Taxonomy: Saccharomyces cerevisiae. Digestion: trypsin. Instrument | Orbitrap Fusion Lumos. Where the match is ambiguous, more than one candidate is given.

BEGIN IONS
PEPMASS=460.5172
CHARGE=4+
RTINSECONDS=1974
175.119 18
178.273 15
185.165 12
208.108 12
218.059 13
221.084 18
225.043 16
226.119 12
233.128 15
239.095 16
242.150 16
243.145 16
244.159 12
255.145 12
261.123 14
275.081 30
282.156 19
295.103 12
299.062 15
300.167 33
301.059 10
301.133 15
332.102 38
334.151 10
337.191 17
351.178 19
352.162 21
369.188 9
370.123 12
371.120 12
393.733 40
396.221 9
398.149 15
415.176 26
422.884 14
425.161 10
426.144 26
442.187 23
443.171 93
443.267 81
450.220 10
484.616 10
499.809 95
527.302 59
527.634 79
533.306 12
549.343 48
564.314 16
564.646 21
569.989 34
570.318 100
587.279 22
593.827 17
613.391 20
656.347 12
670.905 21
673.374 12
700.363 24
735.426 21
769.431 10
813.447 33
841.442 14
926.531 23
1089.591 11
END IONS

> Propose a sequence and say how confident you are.
#1 LQQEDKVIVLGEGVRR, 0.99

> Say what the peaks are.
mz,ion
175.12,y1
244.16,y4^2+
673.37,y6
337.19,y6^2+
393.73,y7^2+
443.27,y8^2+
499.81,y9^2+
549.34,y10^2+
613.39,y11^2+
670.91,y12^2+
735.43,y13^2+
533.31,y14^3+
242.15,b2
841.44,b7
527.30,b9^2+
300.17,y5-NH3^2+
656.35,y6-NH3
769.43,y7-NH3
813.45,a7

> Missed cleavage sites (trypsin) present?
Total missed: 2 (after K6 and R15).

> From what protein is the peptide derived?
DNA replication licensing factor MCM4 (MCM4, P30665), residues 910 to 925.

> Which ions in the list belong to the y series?
y1, y4, y6, y7, y8, y9, y10, y11, y12, y13 and y14.